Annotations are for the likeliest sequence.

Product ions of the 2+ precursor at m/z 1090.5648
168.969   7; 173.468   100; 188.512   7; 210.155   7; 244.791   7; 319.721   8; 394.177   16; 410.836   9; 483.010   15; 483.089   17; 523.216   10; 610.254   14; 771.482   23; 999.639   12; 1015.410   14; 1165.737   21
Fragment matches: 771.482 is y7 | 1165.737 is y11 | 394.177 is b3 | 1015.410 is b8 | 610.254 is b5 | 523.216 is b4
Possible sequences:
  (fo)-VEHESFEEPALIPVTLSVR, very low, 35%
  none of these, medium, 65%

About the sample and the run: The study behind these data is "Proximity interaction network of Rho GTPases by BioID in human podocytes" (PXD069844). The sample analysed here came from Homo sapiens. Conditions of this sample: material: immortalized podocytes, streptavidin pulldown; treatment: BioID bait Cdc42; genotype: wild type. The enzyme used for digestion was trypsin. MS/MS acquired on Orbitrap Fusion.